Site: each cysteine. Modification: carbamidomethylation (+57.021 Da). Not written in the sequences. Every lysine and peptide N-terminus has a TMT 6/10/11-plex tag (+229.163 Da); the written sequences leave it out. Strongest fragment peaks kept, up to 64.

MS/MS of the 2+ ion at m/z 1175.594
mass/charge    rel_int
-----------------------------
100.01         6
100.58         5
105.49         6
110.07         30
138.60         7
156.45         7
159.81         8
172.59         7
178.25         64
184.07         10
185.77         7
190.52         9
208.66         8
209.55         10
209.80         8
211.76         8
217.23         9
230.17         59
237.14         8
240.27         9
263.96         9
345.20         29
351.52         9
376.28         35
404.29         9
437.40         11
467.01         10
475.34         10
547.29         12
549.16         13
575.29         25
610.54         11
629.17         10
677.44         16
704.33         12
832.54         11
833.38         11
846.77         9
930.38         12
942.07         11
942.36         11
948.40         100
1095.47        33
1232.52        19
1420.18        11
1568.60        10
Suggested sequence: DTEEEDFHVDQVTTVK [very strong]
Modifications: only the fixed ones
Formula: C96[13C]8H162N22[15N]2O37
Calculated monoisotopic mass: 2349.1742 Da
Taxon: Homo sapiens
Measured neutral mass: 2349.173 Da
Stretches of unproven order: T2-E3, V9-V12
Labelled peaks:
- H immonium, 110.07
- tag ion, 230.17
- int HV, 237.14
- b1, 345.20
- y1, 376.28
- y2, 475.34
- a3, 547.29
- b3, 575.29
- y4, 677.44
- b4, 704.33
- b5, 833.38
- b6-H2O, 930.38
- b6, 948.40
- b7, 1095.47
- b8, 1232.52

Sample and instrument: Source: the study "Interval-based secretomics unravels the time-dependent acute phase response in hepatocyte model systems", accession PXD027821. Sample organism: Homo sapiens. Sample details: material: secretome (cell culture supernatant). Enzyme used for proteolysis: trypsin. The peptides were measured on Q Exactive.